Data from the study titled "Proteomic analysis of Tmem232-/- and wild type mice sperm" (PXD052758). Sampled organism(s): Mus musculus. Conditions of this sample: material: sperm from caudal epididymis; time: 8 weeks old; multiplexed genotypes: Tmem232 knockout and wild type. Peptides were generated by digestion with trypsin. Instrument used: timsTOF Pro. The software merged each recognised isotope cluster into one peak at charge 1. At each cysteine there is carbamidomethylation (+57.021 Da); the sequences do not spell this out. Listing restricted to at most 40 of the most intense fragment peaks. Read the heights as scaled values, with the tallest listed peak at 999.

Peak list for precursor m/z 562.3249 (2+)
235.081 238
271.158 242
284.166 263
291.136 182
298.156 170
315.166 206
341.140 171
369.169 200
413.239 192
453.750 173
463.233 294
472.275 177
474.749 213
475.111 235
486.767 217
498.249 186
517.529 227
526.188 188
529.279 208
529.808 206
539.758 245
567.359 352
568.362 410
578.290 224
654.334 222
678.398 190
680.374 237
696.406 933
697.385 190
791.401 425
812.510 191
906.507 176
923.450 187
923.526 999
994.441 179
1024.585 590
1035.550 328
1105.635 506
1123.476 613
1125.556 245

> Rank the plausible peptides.
VTNIEGLLHK (prob. 99%)

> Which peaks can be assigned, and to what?
315.166,b3
413.239,internal IEGL
453.750,y8-NH3^2
567.359,y5
678.398,y6-H2O
696.406,y6
906.507,y8-NH3
923.526,y8
1024.585,y9

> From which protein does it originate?
Copper-transporting ATPase 1 (Atp7a, Q64430), residues 1114 to 1123.